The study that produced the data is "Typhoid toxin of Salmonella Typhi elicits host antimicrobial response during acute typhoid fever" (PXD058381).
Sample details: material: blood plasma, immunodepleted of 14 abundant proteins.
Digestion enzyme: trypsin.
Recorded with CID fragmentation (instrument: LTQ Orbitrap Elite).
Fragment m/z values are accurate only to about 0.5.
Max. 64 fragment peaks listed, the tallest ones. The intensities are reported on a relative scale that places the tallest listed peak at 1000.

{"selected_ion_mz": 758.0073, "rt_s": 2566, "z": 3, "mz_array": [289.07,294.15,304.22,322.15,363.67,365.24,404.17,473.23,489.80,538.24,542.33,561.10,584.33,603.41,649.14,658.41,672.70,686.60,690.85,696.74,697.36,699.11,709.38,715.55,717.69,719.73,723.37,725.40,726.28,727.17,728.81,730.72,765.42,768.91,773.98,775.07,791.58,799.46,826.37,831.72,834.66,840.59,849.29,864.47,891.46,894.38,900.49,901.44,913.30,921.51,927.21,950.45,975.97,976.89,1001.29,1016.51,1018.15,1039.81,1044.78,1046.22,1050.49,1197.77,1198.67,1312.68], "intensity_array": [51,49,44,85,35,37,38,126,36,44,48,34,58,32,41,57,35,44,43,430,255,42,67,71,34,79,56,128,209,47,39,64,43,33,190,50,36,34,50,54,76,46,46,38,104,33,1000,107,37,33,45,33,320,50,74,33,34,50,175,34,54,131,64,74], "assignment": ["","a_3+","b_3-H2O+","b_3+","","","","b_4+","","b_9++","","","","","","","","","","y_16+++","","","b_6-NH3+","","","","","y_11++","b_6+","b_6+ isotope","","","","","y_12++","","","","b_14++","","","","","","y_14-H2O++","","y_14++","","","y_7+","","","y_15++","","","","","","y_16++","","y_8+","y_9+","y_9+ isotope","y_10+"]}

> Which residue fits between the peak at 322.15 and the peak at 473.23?
Observed 151.08, residue mass 150.99, matched to cysteine (C) with trioxidation.

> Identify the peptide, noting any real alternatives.
AIHC[Trioxidation]PRPHDFENGEYWPR
Confidence in the match: fairly high, 90%

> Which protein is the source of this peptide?
Complement factor B (CFB, P00751), residues 100 to 117.

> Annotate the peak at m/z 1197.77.
m/z 1197.77 = y_9+; the last 9 residues (FENGEYWPR), charge 1+.

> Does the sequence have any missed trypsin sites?
No missed cleavages.

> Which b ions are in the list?
b3, b4, b6, b9 and b14.